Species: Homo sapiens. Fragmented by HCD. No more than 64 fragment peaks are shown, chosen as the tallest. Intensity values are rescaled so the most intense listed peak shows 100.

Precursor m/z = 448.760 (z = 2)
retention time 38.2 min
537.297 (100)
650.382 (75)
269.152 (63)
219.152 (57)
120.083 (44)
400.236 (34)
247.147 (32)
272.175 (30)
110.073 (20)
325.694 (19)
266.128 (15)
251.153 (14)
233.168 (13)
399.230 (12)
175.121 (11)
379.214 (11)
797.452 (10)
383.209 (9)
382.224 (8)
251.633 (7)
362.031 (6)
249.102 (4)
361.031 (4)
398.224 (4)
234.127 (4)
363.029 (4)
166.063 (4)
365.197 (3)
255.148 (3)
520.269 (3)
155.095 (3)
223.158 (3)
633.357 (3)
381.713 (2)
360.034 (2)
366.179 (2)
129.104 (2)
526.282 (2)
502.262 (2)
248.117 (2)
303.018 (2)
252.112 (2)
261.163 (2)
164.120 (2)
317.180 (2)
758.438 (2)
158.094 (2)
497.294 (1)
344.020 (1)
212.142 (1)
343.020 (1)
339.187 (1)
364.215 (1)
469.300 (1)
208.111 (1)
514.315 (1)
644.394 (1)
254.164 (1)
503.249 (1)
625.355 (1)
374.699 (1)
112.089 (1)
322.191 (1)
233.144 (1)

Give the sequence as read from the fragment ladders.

The precursor, m/z 448.760 with charge state 2+, has neutral mass 895.505 Da.

y-ion ladder, read starting at the C-terminus, from H2O plus a proton (19.018):
y1 175.121: +156.103 = R
y2 272.175: +97.054 = P
y3 400.236: +128.061 = Q
y4 537.297: +137.061 = H
y5 650.382: +113.085 = L/I
y6 797.452: +147.070 = F
End of the y ladder to MH+: 99.06 = V

b-ion ladder, read starting at the N-terminus, from a single proton (1.007):
b2 247.147: +246.140 = a gap that may be F + V (this step gives no order)
b4 497.294: +250.147 = a gap that may be H + L/I (this step gives no order)
b5 625.355: +128.061 = Q
From the end of the b ladder to the whole peptide (MH+, less water): 253.15 = a gap that may be P + R (this step gives no order)

We match the spectrum to VFIHQPR, calculated mass 895.503 Da. Telling L from I takes more than these masses.

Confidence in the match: high
Fragment ions: y4 537.297; y5 650.382; y4(2+) 269.152; a2 219.152; immonium F 120.083; y3 400.236; b2 247.147; y2 272.175; immonium H 110.073; y5(2+) 325.694; int HQ 266.128; int IH 251.153; int FI-CO 233.168; y6(2+) 399.230; y1 175.121; int IHQ 379.214; y6 797.452; y3-NH3 383.209; y3-H2O 382.224; int FIH 398.224; y2-NH3 255.148; y4-NH3 520.269; int IH-CO 223.158; y5-NH3 633.357; int FIHQ 526.282; int FI 261.163; y5-NH3(2+) 317.180; y1-NH3 158.094; b4 497.294; a4 469.300; y2-H2O 254.164; b5 625.355; immonium R-NH3 112.089